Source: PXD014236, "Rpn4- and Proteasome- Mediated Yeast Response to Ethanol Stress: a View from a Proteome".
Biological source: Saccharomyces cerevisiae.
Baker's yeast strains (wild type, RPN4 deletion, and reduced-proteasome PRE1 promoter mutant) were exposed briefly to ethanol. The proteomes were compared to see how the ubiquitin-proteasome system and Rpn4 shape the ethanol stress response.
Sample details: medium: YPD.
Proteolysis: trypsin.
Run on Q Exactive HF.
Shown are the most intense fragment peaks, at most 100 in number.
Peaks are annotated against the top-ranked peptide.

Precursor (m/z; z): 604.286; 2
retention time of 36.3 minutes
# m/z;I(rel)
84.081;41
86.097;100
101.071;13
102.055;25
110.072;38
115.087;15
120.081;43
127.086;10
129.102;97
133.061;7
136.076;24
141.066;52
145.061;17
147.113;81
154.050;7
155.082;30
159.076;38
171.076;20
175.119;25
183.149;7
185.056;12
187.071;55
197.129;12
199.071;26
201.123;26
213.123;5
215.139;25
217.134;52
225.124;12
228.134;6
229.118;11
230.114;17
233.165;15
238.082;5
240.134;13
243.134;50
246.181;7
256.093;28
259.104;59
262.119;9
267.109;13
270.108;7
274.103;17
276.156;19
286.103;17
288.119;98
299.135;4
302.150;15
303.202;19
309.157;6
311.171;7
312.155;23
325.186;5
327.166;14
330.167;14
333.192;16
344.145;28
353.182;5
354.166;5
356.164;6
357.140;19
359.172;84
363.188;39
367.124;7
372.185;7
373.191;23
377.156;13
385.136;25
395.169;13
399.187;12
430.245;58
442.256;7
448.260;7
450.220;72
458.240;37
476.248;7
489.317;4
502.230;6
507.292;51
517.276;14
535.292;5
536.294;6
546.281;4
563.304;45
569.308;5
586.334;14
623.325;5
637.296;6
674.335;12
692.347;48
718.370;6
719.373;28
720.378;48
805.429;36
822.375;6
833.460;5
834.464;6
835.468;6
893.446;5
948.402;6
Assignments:
147.113: y1
276.156: y2
363.188: y3
450.220: y4
563.304: y5
692.347: y6
805.429: y7
187.071: b2
274.103: b3
129.102: y1-H2O
546.281: y5-NH3
674.335: y6-H2O
256.093: b3-H2O
385.136: b4-H2O
159.076: a2
312.155: int(SEI-H2O)
330.167: int(SEI)
84.081: immonium K-NH3
86.097: immonium L/I
102.055: immonium E
Suggested sequence: ADSEIEISSEK (prob. 0.99)
PTMs: none
Chemical formula: C49H82N12O23
Calculated monoisotopic mass: 1206.5616 Da
Cleavages seen: 9 of 10
Species: Saccharomyces cerevisiae
Neutral mass: 1206.557 Da